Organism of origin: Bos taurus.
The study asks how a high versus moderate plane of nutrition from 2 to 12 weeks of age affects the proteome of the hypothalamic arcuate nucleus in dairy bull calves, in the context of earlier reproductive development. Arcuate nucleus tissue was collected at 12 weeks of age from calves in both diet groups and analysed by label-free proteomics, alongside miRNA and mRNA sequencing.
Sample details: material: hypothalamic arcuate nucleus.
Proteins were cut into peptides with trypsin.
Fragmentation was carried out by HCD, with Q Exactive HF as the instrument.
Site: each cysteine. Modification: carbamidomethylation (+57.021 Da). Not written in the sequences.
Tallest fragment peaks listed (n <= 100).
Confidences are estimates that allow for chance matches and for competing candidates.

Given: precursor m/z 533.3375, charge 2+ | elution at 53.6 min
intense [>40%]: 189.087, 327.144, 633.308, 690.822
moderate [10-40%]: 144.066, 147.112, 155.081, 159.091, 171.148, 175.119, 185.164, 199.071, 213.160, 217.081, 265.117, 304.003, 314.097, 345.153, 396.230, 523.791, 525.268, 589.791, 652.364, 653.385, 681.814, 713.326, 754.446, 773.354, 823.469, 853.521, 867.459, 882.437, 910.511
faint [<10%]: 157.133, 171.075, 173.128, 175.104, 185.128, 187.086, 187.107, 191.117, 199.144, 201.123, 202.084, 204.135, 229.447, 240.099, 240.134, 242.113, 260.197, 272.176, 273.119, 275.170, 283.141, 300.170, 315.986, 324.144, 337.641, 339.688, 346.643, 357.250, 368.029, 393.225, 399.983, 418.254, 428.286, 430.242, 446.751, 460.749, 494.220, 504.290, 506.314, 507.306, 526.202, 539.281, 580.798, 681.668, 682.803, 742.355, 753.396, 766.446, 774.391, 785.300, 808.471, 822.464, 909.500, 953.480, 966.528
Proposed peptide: VLVTPQAPLK, probability 90%
Modifications: none
Chemical formula: C50H88N12O13
Calculated mass: 1064.6594 Da
Precursor error: +1.0 ppm
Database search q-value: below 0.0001
Protein match: E3 ubiquitin-protein ligase RNF213 (LOC509283, A0A3Q1LV49)
Taxon: Bos taurus
Interpreted peaks:
y1 147.112
a2 185.164
b2 213.160
y2 260.197
y3 357.250
y8-H2O^2+ 418.254
y4 428.286
y6 653.385
y7 754.446
y8 853.521
Probably mixed in: GPSGLLTYAGK (2+, m/z 532.29): b2 155.081, y2 204.135, b3 242.113, y3 275.170, y5 539.281, y6 652.364, y9 909.500